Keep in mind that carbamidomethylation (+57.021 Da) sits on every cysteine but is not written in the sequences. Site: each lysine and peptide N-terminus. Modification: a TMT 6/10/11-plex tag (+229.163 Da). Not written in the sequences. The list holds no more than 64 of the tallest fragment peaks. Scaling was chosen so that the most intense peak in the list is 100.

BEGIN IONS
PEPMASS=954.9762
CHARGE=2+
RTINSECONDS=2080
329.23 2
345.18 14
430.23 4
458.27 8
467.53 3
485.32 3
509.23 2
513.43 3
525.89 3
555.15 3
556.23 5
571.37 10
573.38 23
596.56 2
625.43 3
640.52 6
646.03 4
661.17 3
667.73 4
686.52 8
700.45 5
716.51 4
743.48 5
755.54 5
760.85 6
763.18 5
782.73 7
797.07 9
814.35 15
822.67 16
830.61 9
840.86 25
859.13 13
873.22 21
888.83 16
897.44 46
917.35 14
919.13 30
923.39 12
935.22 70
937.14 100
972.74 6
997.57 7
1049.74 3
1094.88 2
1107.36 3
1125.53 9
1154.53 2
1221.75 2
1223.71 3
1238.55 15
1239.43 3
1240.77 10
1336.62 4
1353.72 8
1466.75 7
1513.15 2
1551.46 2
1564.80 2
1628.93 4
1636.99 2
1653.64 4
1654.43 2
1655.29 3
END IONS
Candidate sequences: {"DLIS(+79.97)NNEQLPMLGR": "high"}
PTMs: phosphorylation on S4
Formula: C75[13C]4H135N21[15N]O28PS
Calculated mass: 1907.9379 Da
Mass error: -0.0 ppm
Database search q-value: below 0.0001
Protein's organism: Homo sapiens
Precursor neutral mass: 1907.938 Da
Order not fixed by the main ion series: D1-L2, S4-E7, P10-R14
Ions assigned:
y5 573.38
b9-98 1238.55
y7 814.35
y3 or b1 345.18
b3 571.37
b8-98 1125.53
b2 458.27
y6 686.52
y12-98 1353.72
b7-98 997.57
b4-98 640.52
y5-17 556.23
b9 1336.62
a2 430.23
b9-98 iso1 1239.43
b13-98 1636.99
y10-17 1154.53

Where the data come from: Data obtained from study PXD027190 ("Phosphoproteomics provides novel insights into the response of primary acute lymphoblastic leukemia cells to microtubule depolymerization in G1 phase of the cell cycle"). This one is from Homo sapiens. Proteins were cut into peptides with trypsin. The peptides were measured on Orbitrap Fusion Lumos. Fragment masses are of low resolution, good to about 0.5 m/z.